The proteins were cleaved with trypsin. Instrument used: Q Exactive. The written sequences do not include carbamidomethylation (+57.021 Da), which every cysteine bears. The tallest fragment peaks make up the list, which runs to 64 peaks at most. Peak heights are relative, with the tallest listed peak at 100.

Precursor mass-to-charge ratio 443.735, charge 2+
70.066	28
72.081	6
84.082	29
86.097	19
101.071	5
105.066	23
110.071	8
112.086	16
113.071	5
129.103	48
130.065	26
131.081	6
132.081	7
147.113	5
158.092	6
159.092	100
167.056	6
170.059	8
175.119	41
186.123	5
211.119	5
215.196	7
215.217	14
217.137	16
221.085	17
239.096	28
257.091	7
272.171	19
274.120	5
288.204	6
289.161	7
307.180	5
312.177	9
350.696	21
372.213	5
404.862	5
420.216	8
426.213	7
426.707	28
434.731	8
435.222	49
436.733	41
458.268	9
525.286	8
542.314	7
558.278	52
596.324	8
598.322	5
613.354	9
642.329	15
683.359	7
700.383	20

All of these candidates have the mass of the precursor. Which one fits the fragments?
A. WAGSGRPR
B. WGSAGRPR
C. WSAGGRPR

Result: C, WSAGGRPR. Match counts for b and y ions: 4 for A, 4 for B and 8 for C.

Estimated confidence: 99%
Fragment ions: 175.119 -> y1; 272.171 -> y2; 542.314 -> y5; 613.354 -> y6; 307.180 -> y6++; 700.383 -> y7; 350.696 -> y7++; 274.120 -> b2; 158.092 -> y1-NH3; 525.286 -> y5-NH3; 596.324 -> y6-NH3; 683.359 -> y7-NH3; 434.731 -> precursor-H2O++; 435.222 -> precursor-NH3++; 70.066 -> imm P; 112.086 -> imm R-NH3; 159.092 -> imm W